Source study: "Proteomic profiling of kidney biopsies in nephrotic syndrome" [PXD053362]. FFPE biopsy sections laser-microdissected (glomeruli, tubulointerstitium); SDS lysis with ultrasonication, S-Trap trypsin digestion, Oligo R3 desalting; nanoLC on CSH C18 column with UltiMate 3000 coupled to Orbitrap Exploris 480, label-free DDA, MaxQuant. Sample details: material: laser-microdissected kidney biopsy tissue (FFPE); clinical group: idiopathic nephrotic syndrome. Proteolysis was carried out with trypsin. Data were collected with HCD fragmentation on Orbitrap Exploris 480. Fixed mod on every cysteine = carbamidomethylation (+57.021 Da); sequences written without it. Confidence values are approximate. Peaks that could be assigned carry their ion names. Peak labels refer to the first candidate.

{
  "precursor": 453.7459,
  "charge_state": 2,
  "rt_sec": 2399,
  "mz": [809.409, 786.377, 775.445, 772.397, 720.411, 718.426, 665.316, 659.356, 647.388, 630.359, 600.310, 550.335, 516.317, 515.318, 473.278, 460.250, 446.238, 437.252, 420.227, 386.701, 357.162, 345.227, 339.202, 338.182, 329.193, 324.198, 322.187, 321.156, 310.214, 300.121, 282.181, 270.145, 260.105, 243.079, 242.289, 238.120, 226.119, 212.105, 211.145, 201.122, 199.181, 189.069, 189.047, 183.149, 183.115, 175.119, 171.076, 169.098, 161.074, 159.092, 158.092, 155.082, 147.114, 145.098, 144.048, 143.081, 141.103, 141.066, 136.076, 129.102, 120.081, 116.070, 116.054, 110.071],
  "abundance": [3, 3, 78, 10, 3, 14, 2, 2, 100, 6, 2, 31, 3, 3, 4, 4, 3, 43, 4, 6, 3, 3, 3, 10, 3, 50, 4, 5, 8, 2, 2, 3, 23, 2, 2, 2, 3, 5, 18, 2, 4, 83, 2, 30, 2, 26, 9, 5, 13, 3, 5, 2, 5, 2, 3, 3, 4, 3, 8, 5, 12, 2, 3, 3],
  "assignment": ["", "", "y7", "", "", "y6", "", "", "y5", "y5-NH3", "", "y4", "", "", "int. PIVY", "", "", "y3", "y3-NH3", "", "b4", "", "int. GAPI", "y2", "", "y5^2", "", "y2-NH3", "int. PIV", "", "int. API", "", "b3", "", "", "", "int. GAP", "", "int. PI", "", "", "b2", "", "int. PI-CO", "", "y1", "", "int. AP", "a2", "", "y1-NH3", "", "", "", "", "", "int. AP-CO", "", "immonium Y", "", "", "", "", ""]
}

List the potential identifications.
MGAPIVYR (0.99)

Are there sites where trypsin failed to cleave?
The peptide contains none.

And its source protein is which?
Acyl-coenzyme A synthetase ACSM2A, mitochondrial (ACSM2A, Q08AH3), residues 309 to 316 (other genes whose proteins hold it: 1).